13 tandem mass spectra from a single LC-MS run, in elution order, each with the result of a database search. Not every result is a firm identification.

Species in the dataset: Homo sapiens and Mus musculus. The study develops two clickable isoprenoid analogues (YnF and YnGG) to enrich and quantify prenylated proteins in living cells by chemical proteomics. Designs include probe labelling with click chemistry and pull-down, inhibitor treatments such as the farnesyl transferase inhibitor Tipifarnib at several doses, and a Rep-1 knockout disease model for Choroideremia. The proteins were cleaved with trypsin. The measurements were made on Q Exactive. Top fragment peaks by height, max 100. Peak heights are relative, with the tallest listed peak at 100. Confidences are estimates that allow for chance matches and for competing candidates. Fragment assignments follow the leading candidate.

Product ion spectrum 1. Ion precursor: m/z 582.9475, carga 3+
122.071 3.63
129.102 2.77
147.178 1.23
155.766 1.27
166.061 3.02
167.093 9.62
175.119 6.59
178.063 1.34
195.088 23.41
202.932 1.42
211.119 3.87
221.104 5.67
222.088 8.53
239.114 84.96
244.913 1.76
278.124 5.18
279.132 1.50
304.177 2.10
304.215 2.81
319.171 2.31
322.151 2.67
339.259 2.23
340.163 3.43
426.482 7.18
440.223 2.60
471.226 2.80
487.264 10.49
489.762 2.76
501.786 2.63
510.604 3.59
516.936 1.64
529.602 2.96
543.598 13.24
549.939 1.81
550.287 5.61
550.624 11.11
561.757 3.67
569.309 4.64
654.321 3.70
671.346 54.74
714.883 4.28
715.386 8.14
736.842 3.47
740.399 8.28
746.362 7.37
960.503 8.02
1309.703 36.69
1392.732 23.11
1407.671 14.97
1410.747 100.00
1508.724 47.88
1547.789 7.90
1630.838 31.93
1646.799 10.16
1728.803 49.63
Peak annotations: 175.12: y1+ | 319.17: y3+ | 487.26: y5+ | 671.35: y7+ | 561.76: y11++ | 1407.67: y14+ | 1508.72: y15+ | 239.11: b2+ | 340.16: b3+ | 221.10: b4++ | 654.32: y7-NH3+ | 569.31: y12-H3PO4++ | 1309.70: y14-H3PO4+ | 1410.75: y15-H3PO4+ | 746.36: y15-NH3++ | 1547.79: y16-H3PO4+ | 322.15: b3-H2O+ | 489.76: b10-H3PO4++ | 211.12: a2+ | 550.29: parent-H3PO4+++ | 550.62: parent-H3PO4+++ isotope
Peptide candidates:
  THTTALAGRS(ph)PSPASGR 0.95

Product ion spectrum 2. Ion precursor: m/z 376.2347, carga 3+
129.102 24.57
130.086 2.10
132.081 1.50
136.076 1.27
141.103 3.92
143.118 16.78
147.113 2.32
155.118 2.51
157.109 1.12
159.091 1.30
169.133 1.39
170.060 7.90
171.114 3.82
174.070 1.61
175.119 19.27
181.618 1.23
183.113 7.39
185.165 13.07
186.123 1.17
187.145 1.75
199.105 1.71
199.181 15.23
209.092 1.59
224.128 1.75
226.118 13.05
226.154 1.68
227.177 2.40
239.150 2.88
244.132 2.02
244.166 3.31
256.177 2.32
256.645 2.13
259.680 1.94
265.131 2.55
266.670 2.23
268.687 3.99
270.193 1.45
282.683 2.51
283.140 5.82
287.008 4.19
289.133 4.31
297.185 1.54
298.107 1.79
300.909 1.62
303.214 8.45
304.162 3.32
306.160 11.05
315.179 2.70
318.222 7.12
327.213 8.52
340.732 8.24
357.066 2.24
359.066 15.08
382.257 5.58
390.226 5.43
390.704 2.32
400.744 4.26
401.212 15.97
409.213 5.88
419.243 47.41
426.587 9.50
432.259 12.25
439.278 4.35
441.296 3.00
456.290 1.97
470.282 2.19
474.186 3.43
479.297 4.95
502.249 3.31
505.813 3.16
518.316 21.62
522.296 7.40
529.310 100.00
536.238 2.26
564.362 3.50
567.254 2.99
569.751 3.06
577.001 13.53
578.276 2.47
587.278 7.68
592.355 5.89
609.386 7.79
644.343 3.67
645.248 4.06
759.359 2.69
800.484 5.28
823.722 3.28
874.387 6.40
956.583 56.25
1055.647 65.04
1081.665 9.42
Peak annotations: 175.12: y1+ | 306.16: y2+ | 419.24: y3+ | 518.32: y4+ | 800.48: y6+ | 400.74: y6++ | 956.58: y7+ | 1055.65: y8+ | 171.11: b2+ | 327.21: b3+ | 609.39: b5+ | 157.11: y1-H2O+ | 289.13: y2-NH3+ | 470.28: y7-NH3++ | 592.36: b5-NH3+ | 143.12: a2+ | 439.28: int(RPK(cam))
Peptide candidates:
  AVRPK(cam)VLMR 0.75

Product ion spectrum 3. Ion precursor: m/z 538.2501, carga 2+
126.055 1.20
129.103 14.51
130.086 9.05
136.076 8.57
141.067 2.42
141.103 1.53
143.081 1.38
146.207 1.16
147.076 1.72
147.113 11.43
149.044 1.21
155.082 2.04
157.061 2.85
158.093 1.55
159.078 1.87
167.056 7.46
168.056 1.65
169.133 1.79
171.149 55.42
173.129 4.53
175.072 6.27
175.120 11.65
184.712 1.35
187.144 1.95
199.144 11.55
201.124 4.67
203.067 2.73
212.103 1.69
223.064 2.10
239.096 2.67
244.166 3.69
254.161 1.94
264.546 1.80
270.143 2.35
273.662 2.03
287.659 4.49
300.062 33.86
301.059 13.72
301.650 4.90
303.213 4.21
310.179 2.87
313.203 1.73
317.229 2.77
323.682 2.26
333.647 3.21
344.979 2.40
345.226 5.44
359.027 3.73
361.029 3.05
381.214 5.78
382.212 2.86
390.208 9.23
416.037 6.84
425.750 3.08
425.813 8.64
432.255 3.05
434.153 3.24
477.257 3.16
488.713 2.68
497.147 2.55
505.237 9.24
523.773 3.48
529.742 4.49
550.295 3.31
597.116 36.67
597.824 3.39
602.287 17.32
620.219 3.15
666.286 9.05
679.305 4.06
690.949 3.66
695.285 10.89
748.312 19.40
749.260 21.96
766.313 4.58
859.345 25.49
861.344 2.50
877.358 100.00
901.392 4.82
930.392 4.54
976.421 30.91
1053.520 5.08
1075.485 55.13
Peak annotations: 147.11: y1+ | 310.18: y2+ | 381.21: y3+ | 748.31: y6+ | 877.36: y7+ | 976.42: y8+ | 488.71: y8++ | 199.14: b2+ | 695.29: b6+ | 766.31: b7+ | 129.10: y1-H2O+ | 130.09: y1-NH3+ | 859.35: y7-H2O+ | 171.15: a2+ | 529.74: parent-NH3++ | 497.15: int(ETE(na)D) | 136.08: imm(Y)
Peptide candidates:
  VVETEDAYK with a sodium ion in place of a proton (+21.982 Da); the site is not settled 0.90

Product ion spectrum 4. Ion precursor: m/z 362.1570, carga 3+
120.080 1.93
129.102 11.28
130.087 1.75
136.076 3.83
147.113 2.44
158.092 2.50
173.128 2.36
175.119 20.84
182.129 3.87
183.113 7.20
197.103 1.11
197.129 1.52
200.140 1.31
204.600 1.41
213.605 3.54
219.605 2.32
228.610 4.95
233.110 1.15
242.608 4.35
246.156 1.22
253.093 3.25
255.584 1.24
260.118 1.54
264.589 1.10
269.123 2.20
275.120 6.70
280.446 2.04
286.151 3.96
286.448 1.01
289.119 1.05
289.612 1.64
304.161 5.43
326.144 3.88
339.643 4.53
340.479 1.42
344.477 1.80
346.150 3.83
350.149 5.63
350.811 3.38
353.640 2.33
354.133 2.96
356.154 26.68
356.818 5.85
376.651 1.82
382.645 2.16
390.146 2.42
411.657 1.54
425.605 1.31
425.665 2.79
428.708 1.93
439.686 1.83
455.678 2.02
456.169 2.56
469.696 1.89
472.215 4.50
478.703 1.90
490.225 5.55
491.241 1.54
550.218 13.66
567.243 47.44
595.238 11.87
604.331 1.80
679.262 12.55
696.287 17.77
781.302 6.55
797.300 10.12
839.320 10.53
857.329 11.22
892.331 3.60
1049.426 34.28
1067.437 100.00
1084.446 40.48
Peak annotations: 175.12: y1+ | 304.16: y2+ | 490.23: y4+ | 857.33: y7+ | 286.45: y7+++ | 478.70: y8++ | 595.24: b5+ | 781.30: b7+ | 158.09: y1-NH3+ | 286.15: y2-H2O+ | 472.22: y4-H2O+ | 376.65: y6-H2O++ | 839.32: y7-H2O+ | 469.70: y8-H2O++ | 892.33: b8-H2O+ | 200.14: a2+ | 567.24: a5+ | 356.15: parent-H2O+++
Peptide candidates:
  QVSIEEGER + a calcium ion in place of two protons (+37.947 Da) (site open) 0.90

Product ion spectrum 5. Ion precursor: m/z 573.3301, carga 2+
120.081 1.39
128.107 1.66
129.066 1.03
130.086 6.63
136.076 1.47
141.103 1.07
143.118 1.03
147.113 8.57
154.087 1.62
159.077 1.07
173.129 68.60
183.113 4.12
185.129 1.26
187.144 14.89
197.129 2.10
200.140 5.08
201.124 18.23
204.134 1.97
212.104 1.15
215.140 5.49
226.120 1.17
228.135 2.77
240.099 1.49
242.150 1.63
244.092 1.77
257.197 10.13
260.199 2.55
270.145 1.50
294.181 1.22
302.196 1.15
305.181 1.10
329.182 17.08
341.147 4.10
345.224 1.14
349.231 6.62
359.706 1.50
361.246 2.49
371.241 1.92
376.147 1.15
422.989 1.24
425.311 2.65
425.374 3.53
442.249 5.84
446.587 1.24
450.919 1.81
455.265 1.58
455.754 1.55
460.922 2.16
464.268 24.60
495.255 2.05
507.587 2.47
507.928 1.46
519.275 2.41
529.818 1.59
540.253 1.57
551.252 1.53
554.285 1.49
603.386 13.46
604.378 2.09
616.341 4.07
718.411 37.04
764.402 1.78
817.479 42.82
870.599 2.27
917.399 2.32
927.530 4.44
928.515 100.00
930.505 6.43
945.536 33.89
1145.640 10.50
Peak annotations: 147.11: y1+ | 260.20: y2+ | 361.25: y3+ | 603.39: y5+ | 302.20: y5++ | 718.41: y6+ | 359.71: y6++ | 817.48: y7+ | 945.54: y8+ | 529.82: y9++ | 201.12: b2+ | 329.18: b3+ | 130.09: y1-NH3+ | 927.53: y8-H2O+ | 928.52: y8-NH3+ | 464.27: y8-H2O++ | 183.11: b2-H2O+ | 173.13: a2+ | 187.14: int(TI-CO) | 197.13: int(TI-H2O) | 200.14: int(QV-CO) | 215.14: int(TI) | 228.14: int(QV) | 242.15: int(IQ)
Peptide candidates:
  SIQVDGK(cam)TIK 0.75

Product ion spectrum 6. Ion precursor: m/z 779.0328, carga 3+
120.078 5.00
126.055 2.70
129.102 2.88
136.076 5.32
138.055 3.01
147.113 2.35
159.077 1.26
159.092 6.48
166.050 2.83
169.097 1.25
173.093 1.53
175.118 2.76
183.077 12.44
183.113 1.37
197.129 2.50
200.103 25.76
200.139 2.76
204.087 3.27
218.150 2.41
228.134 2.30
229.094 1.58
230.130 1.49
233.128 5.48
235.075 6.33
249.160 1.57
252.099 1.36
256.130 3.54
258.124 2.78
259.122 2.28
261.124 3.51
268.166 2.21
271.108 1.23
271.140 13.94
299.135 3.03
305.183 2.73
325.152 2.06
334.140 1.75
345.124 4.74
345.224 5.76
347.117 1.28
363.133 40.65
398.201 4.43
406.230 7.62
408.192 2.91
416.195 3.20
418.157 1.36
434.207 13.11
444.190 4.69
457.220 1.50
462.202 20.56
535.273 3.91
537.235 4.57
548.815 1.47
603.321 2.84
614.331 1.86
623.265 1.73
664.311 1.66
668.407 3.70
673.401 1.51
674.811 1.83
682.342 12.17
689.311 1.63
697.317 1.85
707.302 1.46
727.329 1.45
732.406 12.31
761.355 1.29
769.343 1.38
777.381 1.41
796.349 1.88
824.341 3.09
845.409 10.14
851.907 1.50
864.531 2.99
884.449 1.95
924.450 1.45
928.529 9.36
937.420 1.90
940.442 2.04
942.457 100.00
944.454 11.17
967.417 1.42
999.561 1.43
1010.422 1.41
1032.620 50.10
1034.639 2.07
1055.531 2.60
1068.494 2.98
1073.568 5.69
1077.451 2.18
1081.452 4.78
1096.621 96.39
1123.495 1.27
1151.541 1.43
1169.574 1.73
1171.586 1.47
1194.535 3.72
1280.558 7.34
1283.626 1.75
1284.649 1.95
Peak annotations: 147.11: y1+ | 218.15: y2+ | 305.18: y3+ | 406.23: y4+ | 535.27: y5+ | 682.34: y6+ | 845.41: y7+ | 942.46: y8+ | 1055.53: y9+ | 1169.57: y10+ | 1283.63: y11+ | 1068.49: y17++ | 200.10: b2+ | 271.14: b3+ | 457.22: b4+ | 1280.56: b10+ | 697.32: b11++ | 129.10: y1-H2O+ | 200.14: y2-H2O+ | 924.45: y8-H2O+ | 183.08: b2-NH3+ | 408.19: int(PYF) | 418.16: int(AWC(cam)) | 537.24: int(PYFE) | 136.08: imm(Y) | 159.09: imm(W)
Peptide candidates:
  AQAWC(cam)YSK(cam)NNIPYFETSAK 0.70

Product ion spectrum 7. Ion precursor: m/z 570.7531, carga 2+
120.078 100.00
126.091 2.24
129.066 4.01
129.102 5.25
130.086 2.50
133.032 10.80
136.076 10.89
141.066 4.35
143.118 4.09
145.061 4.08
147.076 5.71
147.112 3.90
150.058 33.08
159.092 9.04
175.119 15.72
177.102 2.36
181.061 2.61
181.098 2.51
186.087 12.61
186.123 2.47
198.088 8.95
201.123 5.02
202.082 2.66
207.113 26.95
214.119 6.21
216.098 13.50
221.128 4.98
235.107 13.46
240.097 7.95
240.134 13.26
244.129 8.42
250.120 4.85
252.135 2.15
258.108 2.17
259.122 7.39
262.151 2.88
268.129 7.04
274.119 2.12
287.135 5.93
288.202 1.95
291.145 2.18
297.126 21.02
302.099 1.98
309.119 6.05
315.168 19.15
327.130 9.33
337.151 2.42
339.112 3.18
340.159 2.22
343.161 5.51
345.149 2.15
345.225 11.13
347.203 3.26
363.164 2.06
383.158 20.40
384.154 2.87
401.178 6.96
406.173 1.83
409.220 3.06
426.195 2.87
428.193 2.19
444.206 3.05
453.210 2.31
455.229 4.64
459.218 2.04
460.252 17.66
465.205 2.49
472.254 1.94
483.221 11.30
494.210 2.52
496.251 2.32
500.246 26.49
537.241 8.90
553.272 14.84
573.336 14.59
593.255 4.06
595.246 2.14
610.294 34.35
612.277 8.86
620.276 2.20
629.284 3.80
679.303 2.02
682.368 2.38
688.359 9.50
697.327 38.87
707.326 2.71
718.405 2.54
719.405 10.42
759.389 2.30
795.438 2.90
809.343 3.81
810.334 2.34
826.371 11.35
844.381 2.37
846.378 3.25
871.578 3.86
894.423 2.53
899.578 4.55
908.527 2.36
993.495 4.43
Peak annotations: 150.06: y1+ | 297.13: y2+ | 384.15: y3+ | 186.09: b2+ | 287.14: b3+ | 401.18: b4+ | 500.25: b5+ | 629.28: b6+ | 844.38: b8+ | 494.21: y4-H2O+ | 483.22: b5-NH3+ | 826.37: b8-H2O+ | 472.25: a5+
Peptide candidates:
  NATNVEQSFM 0.99

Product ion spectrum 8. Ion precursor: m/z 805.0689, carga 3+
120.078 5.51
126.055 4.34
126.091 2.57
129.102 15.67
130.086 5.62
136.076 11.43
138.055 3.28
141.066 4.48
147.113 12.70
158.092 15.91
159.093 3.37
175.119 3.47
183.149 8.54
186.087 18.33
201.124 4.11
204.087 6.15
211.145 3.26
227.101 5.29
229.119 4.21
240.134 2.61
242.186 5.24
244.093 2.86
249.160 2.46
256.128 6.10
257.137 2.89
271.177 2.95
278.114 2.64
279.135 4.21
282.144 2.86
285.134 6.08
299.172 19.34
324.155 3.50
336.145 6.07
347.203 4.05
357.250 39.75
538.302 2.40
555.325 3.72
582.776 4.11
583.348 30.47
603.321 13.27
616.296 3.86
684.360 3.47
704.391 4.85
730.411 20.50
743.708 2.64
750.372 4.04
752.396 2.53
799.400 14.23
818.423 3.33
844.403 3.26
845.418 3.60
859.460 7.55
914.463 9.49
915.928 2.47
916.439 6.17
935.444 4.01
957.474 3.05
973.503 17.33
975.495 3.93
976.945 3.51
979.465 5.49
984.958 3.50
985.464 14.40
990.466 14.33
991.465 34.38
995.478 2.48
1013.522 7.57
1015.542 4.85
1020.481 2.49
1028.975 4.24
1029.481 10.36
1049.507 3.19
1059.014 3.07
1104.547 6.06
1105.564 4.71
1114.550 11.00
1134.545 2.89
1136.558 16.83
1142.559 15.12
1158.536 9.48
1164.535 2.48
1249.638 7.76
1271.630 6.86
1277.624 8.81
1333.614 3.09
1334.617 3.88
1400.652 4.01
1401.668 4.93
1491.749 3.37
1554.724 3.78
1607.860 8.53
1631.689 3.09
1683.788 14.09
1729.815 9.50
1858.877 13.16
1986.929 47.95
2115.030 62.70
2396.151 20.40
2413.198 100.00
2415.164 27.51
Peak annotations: 147.11: y1+ | 357.25: y3+ | 583.35: y5+ | 730.41: y6+ | 859.46: y7+ | 973.50: y8+ | 1136.56: y9+ | 1249.64: y10+ | 1400.65: y11+ | 750.37: y12++ | 1729.82: y14+ | 1858.88: y15+ | 1986.93: y16+ | 2115.03: y17+ | 1114.55: y18++ | 186.09: b2+ | 299.17: b3+ | 555.33: b5+ | 684.36: b6+ | 914.46: b8+ | 1013.52: b9+ | 1164.54: b10+ | 582.78: b10++ | 1277.62: b11+ | 1554.72: b13+ | 1683.79: b14+ | 915.93: b15++ | 1028.98: b17++ | 129.10: y1-H2O+ | 130.09: y1-NH3+ | 242.19: y2-H2O+ | 984.96: y16-H2O++ | 985.46: y16-NH3++ | 1049.51: y17-NH3++ | 1105.56: y18-H2O++ | 282.14: b3-NH3+ | 538.30: b5-NH3+ | 1020.48: b17-NH3++ | 158.09: a2+ | 271.18: a3+ | 799.40: parent-NH3+++ | 2413.20: parent+ | 183.15: int(PI-CO) | 201.12: int(EV-CO) | 211.15: int(PI) | 227.10: int(PE) | 229.12: int(EV) | 244.09: int(NE) | 278.11: int(YN) | 324.16: int(PEP) | 120.08: imm(F) | 136.08: imm(Y)
Peptide candidates:
  NALKQETEVELYNEFPEPIK, carrying a sodium ion in place of a proton (+21.982 Da) at an undetermined site 0.90

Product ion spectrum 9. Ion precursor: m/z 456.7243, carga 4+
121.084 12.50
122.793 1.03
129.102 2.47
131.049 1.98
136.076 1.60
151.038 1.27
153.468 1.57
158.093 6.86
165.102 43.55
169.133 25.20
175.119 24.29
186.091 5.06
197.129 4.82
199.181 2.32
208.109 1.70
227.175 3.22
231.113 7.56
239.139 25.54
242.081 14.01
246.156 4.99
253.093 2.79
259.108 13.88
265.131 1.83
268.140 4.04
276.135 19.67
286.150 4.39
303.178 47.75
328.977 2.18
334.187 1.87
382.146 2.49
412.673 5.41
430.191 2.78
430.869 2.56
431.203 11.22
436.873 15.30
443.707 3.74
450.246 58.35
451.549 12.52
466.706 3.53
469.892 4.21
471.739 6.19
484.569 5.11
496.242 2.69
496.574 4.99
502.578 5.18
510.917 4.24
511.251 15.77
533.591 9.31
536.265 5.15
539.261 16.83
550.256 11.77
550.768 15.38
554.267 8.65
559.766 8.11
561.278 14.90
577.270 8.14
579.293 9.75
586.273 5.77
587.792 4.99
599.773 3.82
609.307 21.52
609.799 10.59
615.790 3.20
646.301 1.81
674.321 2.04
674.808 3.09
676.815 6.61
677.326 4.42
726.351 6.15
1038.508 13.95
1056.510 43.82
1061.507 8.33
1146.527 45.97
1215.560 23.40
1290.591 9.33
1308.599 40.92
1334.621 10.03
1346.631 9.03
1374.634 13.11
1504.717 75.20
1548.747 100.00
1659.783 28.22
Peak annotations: none made
Peptide candidates: unassigned

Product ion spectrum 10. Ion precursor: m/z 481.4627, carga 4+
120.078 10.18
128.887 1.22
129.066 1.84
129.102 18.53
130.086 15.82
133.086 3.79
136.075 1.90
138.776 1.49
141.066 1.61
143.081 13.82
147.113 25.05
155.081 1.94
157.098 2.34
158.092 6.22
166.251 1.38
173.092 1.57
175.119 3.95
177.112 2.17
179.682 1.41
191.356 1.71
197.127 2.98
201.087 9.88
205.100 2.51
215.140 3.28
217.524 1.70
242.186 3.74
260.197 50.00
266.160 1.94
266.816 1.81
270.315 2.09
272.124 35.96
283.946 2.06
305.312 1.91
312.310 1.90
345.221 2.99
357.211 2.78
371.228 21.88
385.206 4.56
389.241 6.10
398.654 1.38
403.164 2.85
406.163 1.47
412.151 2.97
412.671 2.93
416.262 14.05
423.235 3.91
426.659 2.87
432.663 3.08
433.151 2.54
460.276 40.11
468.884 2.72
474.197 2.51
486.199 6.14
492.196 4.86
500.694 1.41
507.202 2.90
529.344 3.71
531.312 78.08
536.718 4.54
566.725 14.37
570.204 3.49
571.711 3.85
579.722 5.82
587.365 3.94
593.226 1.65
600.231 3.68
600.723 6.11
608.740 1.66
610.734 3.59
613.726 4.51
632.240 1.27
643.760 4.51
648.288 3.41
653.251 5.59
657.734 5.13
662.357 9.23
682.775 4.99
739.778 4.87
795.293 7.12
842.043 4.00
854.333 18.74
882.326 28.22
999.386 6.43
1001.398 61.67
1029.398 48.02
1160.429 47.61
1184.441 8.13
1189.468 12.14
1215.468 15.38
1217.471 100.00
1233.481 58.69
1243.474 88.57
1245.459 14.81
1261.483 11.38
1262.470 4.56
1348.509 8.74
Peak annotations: 147.11: y1+ | 260.20: y2+ | 389.24: y3+ | 460.28: y4+ | 531.31: y5+ | 266.16: y5++ | 662.36: y6+ | 795.29: b7+ | 882.33: b8+ | 1029.40: b9+ | 1160.43: b10+ | 1261.48: b11+ | 129.10: y1-H2O+ | 130.09: y1-NH3+ | 242.19: y2-H2O+ | 371.23: y3-H2O+ | 1243.47: b11-H2O+ | 158.09: a2+ | 854.33: a8+ | 1001.40: a9+ | 1233.48: a11+ | 143.08: int(AA) | 155.08: int(AT-H2O) | 173.09: int(AT) | 201.09: int(AE) | 272.12: int(AAE) | 385.21: int(AAEI) | 403.16: int(MAAE)
Peptide candidates:
  NATNVEQSFMTMAAEIK + a calcium ion in place of two protons (+37.947 Da) (site open) 0.90

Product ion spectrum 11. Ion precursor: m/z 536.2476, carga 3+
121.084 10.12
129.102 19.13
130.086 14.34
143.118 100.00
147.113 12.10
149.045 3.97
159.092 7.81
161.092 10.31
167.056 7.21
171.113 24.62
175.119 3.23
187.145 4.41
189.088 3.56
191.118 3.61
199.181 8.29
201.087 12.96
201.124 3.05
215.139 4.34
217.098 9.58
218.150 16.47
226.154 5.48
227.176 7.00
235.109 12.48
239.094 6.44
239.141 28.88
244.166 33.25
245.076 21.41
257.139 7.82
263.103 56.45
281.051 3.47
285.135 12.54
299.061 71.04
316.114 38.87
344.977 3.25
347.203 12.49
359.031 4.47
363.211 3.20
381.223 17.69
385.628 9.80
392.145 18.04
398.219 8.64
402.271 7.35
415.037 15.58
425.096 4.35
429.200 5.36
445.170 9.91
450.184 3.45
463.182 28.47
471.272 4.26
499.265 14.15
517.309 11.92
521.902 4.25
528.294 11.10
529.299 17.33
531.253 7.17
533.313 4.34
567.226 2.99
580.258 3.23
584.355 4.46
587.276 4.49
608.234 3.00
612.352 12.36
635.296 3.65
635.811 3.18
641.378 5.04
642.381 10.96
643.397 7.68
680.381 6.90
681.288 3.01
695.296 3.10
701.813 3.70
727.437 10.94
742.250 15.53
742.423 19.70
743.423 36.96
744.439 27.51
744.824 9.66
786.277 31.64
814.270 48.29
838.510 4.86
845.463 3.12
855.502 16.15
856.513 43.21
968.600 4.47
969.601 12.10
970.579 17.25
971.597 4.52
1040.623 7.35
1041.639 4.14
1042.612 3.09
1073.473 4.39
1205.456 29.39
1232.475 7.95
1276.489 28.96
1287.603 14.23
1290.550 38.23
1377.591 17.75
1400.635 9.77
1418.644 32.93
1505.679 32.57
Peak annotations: 147.11: y1+ | 218.15: y2+ | 402.27: y4+ | 533.31: y5+ | 680.38: y6+ | 587.28: y10++ | 1287.60: y11+ | 1418.64: y12+ | 1505.68: y13+ | 189.09: b2+ | 814.27: b7+ | 1205.46: b10+ | 1276.49: b11+ | 129.10: y1-H2O+ | 130.09: y1-NH3+ | 201.12: y2-NH3+ | 635.30: y11-H2O++ | 1400.64: y12-H2O+ | 744.82: y13-NH3++ | 161.09: a2+ | 786.28: a7+
Peptide candidates:
  TSMNVNEIFMAIAK plus a calcium ion in place of two protons (+37.947 Da), site not determined 0.90

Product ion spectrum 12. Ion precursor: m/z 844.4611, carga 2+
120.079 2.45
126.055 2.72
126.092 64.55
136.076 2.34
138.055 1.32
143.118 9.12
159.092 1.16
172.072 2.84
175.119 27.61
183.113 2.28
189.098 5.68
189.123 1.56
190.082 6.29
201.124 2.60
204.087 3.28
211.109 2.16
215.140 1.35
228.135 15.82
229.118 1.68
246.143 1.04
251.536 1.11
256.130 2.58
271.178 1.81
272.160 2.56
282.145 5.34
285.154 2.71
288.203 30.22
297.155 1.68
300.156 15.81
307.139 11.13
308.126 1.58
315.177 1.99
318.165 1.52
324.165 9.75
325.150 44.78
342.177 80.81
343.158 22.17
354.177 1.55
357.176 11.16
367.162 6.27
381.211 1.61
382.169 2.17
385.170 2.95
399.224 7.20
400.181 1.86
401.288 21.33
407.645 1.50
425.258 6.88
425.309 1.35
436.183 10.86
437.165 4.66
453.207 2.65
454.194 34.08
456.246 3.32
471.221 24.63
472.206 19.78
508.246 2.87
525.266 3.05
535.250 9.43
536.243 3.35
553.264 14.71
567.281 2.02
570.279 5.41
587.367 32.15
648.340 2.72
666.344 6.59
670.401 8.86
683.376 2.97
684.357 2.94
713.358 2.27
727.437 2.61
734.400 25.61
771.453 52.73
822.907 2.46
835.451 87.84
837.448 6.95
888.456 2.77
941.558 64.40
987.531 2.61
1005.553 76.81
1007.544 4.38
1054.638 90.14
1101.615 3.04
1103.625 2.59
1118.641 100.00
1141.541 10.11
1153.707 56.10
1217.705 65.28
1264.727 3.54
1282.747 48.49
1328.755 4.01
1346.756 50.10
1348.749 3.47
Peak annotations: 189.12: y1+ | 1005.55: y9+ | 1118.64: y10+ | 1217.71: y11+ | 228.14: b2+ | 357.18: b3+ | 471.22: b4+ | 570.28: b5+ | 683.38: b6+ | 272.16: y2-H2O+ | 670.40: y6-NH3+ | 987.53: y9-H2O+ | 1101.62: y10-NH3+ | 211.11: b2-NH3+ | 453.21: b4-H2O+ | 454.19: b4-NH3+ | 553.26: b5-NH3+ | 666.34: b6-NH3+ | 835.45: parent-H2O++ | 285.15: int(LGN) | 456.25: int(LENV) | 126.09: imm(K(ac)-NH3) | 143.12: imm(K(ac))
Peptide candidates:
  NLENVLGNM(ox)GVKLTK(ac) 0.25

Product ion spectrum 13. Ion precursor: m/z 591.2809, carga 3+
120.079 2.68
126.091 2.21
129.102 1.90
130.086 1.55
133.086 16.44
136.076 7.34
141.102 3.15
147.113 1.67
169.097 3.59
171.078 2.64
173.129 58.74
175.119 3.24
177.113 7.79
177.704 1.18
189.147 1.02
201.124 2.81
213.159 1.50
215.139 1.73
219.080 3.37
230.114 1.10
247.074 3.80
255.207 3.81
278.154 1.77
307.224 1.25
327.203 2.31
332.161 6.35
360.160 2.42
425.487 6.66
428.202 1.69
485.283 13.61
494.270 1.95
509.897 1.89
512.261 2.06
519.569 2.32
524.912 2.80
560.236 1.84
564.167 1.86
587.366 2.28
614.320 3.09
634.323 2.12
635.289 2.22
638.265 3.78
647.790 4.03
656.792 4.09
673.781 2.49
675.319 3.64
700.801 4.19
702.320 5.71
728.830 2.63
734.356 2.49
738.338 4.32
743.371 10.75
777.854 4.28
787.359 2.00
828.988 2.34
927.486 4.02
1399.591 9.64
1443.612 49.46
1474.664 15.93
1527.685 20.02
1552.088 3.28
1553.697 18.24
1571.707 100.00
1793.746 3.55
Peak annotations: 147.11: y1+ | 278.15: y2+ | 675.32: y5+ | 702.32: y11++ | 1474.66: y12+ | 1571.71: y13+ | 201.12: b2+ | 129.10: y1-H2O+ | 130.09: y1-NH3+ | 332.16: y3-NH3+ | 728.83: y12-H2O++ | 1553.70: y13-H2O+ | 777.85: y13-NH3++ | 173.13: a2+ | 141.10: int(PA-CO) | 169.10: int(PA) | 215.14: int(TL) | 136.08: imm(Y)
Peptide candidates:
  SIPAYLAETLYYAMK and a calcium ion in place of two protons (+37.947 Da), position not fixed by the fragments 0.90